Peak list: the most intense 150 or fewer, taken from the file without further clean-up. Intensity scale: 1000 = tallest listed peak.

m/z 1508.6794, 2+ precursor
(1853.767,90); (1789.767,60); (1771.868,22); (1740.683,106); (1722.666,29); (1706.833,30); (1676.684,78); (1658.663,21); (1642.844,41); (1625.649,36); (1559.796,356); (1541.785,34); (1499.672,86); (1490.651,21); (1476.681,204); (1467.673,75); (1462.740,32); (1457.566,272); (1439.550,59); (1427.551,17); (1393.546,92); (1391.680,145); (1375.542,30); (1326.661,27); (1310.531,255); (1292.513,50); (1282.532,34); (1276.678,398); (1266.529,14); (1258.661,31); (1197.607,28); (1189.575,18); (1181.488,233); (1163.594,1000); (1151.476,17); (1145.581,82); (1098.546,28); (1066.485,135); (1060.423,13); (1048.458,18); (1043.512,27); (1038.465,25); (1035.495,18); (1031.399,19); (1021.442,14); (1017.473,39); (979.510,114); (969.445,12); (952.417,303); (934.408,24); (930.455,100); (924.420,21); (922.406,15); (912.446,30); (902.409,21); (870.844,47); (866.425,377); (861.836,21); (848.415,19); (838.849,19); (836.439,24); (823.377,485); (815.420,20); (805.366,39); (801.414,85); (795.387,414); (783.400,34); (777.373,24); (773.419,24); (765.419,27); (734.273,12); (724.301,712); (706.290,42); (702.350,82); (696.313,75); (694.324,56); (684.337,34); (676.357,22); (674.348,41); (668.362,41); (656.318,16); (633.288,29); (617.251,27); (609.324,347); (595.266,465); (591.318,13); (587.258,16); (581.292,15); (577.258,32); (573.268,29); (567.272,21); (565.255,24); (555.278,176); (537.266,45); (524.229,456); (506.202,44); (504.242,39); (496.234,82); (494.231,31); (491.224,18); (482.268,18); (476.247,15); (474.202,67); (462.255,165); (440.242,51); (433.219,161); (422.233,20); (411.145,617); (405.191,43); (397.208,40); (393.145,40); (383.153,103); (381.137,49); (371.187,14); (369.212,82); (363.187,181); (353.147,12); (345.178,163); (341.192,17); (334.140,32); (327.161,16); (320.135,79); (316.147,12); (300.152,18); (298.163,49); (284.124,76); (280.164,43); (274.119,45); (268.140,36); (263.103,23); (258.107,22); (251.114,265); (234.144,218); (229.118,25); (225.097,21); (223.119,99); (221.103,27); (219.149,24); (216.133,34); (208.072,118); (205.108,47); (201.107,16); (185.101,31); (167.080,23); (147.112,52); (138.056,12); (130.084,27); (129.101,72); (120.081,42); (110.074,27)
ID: [Delta:H(2)C(2)]-SHC[Carbamidomethyl]IAEVENDEM[Oxidation]PADLPSLAADFVESK (prob. 0.90)
Calculated mass: 3015.3478 Da
Share of listed intensity explained: 72%
Source protein: Albumin (ALB, P02768)
Position in protein: 311-337
Precursor neutral mass: 3015.344 Da
Explained peaks: 147.112 = y1 | 234.144 = y2 | 363.187 = y3 | 462.255 = y4 | 609.324 = y5 | 795.387 = y7 | 866.425 = y8 | 979.510 = y9 | 1163.594 = y11 | 1276.678 = y12 | 1462.740 = y14 | 1559.796 = y15 | 1706.833 = y16 | 251.114 = b2 | 411.145 = b3 | 524.229 = b4 | 595.266 = b5 | 823.377 = b7 | 952.417 = b8 | 1181.488 = b10 | 1310.531 = b11 | 1457.566 = b12 | 1625.649 = b14 | 1740.683 = b15 | 870.844 = b15^2 | 1853.767 = b16 | 129.101 = y1-H2O | 130.084 = y1-NH3 | 216.133 = y2-H2O | 345.178 = y3-H2O | 591.318 = y5-H2O | 777.373 = y7-H2O | 848.415 = y8-H2O | 1145.581 = y11-H2O | 1258.661 = y12-H2O | 1541.785 = y15-H2O | 1771.868 = y17-CH4SO | 577.258 = b5-H2O | 805.366 = b7-H2O | 934.408 = b8-H2O | 1048.458 = b9-H2O | 1292.513 = b11-H2O | 1439.550 = b12-H2O | 1676.684 = b15-CH4SO | 1722.666 = b15-H2O | 861.836 = b15-H2O^2 | 1789.767 = b16-CH4SO | 223.119 = a2 | 383.153 = a3 | 496.234 = a4 | 567.272 = a5 | 924.420 = a8 | 1282.532 = a11 | 1476.681 = parent-CH4SO^2 | 1499.672 = parent-H2O^2 | 229.118 = int(EV) | 258.107 = int(AAD) | 263.103 = int(DF) | 284.124 = int(PAD) | 300.152 = int(AEV) | 334.140 = int(ADF) | 369.212 = int(PSLA) | 397.208 = int(PADL) | 474.202 = int(C[Carbamidomethyl]IAE) | 555.278 = int(PSLAAD) | 581.292 = int(PADLPS) | 120.081 = immonium F

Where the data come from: In terms of species, the sample is from Homo sapiens. The sample: material: amniotic fluid. Protease used: trypsin. The experiment used Orbitrap Exploris 480 as its mass spectrometer.